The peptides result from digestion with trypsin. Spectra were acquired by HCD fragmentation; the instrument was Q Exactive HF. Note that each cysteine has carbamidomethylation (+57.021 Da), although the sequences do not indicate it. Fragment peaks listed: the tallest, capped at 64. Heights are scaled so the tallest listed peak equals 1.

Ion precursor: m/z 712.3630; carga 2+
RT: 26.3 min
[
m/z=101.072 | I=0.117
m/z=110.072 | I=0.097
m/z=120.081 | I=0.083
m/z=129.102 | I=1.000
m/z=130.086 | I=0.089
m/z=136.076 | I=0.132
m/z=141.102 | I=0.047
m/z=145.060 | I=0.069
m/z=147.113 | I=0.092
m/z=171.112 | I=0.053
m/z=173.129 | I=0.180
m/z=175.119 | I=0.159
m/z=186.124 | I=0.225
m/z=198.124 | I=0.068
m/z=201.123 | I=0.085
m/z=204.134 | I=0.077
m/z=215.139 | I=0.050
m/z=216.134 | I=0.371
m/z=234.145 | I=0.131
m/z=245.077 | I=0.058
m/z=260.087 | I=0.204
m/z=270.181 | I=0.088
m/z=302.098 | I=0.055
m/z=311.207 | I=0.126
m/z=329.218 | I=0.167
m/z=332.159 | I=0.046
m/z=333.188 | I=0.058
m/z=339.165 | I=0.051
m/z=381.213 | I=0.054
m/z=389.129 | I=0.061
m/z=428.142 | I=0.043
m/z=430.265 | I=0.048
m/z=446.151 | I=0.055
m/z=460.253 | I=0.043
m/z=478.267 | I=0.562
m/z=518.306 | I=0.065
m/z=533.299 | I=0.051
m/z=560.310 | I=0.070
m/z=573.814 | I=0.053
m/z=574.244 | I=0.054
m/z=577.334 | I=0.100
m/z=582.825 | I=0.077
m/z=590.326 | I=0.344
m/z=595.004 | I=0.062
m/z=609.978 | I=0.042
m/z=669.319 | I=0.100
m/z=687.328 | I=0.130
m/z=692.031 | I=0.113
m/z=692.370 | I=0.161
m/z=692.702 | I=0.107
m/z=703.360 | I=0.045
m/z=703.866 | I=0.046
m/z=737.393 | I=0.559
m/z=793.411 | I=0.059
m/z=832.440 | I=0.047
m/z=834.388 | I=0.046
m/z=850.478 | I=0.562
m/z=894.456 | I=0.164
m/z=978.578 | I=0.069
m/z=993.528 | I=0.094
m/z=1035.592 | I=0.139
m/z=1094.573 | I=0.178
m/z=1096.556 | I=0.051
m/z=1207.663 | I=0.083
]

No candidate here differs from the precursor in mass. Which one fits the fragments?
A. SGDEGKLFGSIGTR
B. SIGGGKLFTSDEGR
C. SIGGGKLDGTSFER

SGDEGKLFGSIGTR, candidate A. Count the b and y ions that match: 17 for A, 2 for B and 2 for C.

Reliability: confident, 99%
Ion assignments: 120.081 Imm-F, 145.060 b(2), 175.119 y(1), 260.087 b(3), 302.098 internal GDE, 333.188 y(3), 389.129 b(4), 428.142 b(5)-H2O, 446.151 b(5), 518.306 y(10)++, 533.299 y(5), 573.814 y(11)-H2O++, 574.244 b(6), 582.825 y(11)++, 590.326 y(6), 669.319 b(7)-H2O, 687.328 b(7), 703.360 precursor-H2O++, 703.866 precursor-H2O++ 13C, 737.393 y(7), 834.388 b(8), 850.478 y(8), 978.578 y(9), 1035.592 y(10)